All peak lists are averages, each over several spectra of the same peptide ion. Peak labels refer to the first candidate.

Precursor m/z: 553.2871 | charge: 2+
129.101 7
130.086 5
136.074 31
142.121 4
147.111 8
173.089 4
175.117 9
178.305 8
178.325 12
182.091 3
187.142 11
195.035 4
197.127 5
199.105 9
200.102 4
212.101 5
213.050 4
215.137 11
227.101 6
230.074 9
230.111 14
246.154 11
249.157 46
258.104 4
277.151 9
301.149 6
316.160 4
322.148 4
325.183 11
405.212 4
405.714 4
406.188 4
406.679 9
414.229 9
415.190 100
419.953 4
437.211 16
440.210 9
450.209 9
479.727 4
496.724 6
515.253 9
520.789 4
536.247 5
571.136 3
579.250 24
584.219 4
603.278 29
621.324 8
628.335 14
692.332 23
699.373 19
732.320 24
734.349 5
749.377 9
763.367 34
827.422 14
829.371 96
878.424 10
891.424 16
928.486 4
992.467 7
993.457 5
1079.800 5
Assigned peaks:
175.117	y1 +R
322.148	y2 +M[Oxidation]
450.209	y3 +Q
579.250	y4 +E
692.332	y5 +I
763.367	y6 +A
891.424	y7 +Q
992.467	y8 +T
215.137	b2 +IT
414.229	b4 +QA
515.253	y4-CH4SO
628.335	y5-CH4SO
699.373	y6-CH4SO
827.422	y7-CH4SO
437.211	y7-H2O^2+
928.486	y8-CH4SO
197.127	b2-H2O
325.183	b3-H2O
187.142	a2
301.149	internal-TQA
993.457	y8 13C
Match: ITQAIEQM[Oxidation]R
ID confidence: 0.99
Next best: none found
Formula: C45H80N14O16S
Order taken from the database: none

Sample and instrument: Sample species: Escherichia coli. How were the ions fragmented? By HCD.